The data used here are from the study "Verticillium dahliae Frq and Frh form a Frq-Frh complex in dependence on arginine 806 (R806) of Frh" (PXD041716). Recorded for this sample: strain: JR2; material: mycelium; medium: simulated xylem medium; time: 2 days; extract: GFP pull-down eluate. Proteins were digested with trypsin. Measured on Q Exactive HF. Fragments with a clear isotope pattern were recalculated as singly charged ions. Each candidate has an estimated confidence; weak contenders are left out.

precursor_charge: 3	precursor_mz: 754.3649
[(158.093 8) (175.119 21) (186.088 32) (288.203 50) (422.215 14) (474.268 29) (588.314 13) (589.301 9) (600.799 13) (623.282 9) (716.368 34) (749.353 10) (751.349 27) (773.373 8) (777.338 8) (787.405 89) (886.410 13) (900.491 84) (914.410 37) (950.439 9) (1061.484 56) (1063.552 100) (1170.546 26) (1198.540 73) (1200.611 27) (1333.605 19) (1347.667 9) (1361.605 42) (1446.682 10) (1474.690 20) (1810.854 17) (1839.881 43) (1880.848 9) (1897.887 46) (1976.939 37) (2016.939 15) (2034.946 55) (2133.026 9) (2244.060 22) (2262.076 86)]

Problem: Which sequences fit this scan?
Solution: (+57.02)-AGVHSNQYFHYLAQNGEIR, 90%

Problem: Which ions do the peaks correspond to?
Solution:
a2	158.093
y1	175.119
b2	186.088
y2	288.203
b4	422.215
y4	474.268
y5	588.314
y6	716.368
b7	751.349
b13++	773.373
y7	787.405
y8	900.491
b8	914.410
b9	1061.484
y9	1063.552
a10	1170.546
b10	1198.540
y10	1200.611
a11	1333.605
b11	1361.605
b12	1474.690
y15	1839.881
y16	1976.939
y18	2133.026